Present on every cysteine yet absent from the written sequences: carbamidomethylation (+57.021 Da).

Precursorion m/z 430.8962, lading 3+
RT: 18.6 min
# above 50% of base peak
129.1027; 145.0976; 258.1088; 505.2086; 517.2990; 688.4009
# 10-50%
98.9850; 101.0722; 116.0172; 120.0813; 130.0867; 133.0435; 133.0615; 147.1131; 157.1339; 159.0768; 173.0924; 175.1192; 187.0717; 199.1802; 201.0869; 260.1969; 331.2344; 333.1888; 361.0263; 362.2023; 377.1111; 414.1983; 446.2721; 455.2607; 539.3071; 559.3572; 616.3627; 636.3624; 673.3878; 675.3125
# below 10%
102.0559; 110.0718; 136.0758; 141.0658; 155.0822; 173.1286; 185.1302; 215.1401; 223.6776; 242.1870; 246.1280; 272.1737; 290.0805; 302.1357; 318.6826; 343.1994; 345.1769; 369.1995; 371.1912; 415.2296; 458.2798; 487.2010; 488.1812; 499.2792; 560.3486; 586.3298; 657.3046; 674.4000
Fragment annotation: y1+ +K = 147.1131, y2+ +I = 260.1969, y3+ +A = 331.2344, y5+ +GE = 517.2990, y6+ +V = 616.3627, y7+ +G = 673.3878, b3+ +KSE = 345.1769, b3++ = 173.0924, b4+ +C = 505.2086, b6+ +LG = 675.3125, y1-H2O+ = 129.1027, y1-NH3+ = 130.0867, y2-H2O+ = 242.1870, b4-H2O+ = 487.2010, b4-NH3+ = 488.1812, b6-H2O+ = 657.3046, internal-GEA = 258.1088, internal-GEAI = 371.1912, internal-SEC = 377.1111, Imm-E = 102.0559, Imm-C(cam) = 133.0435
Sequences that fit:
1) KSECLGVGEAIK (firm, 99%)
Modifications: only the fixed ones | Monoisotopic mass: 1289.6649 Da | Precursor error: +1.4 ppm | Explained intensity: 47% | Measured neutral mass: 1289.667 Da | Order taken from the database: K1-E3, G8-E9

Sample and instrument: Organism of origin: Sordaria macrospora. Proteolysis: trypsin. MS instrument: Q Exactive HF | fragmentation: HCD.